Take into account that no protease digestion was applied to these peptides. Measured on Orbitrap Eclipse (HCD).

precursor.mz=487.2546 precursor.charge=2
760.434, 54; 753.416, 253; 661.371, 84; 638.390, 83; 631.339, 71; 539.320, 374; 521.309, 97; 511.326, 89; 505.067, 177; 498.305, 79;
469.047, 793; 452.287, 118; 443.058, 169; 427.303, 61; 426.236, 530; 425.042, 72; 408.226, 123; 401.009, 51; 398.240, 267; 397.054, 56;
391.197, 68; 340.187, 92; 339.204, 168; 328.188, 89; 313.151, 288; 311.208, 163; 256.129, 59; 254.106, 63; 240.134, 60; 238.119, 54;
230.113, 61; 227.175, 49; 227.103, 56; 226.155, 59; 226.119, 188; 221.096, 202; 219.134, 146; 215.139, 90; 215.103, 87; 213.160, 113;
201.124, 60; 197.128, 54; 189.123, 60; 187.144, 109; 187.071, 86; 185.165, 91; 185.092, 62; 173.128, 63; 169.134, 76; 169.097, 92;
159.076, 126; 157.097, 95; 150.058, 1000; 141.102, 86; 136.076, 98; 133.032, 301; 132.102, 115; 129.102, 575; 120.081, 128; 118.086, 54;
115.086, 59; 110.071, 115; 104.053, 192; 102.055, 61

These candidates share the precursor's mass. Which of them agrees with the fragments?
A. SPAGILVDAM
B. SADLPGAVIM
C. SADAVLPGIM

Candidate A: SPAGILVDAM.

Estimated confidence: 0.99
Peak labels:
- 104.05: imm. M
- 150.06: y1
- 157.10: a2
- 185.09: b2
- 221.10: y2
- 226.12: PAG internal
- 238.12: b3-18
- 256.13: b3
- 313.15: b4
- 328.19: LVD internal
- 339.20: PAGI internal
- 398.24: a5
- 408.23: b5-18
- 426.24: b5
- 452.29: PAGIL internal
- 511.33: a6
- 521.31: b6-18
- 539.32: b6
- 638.39: b7
- 753.42: b8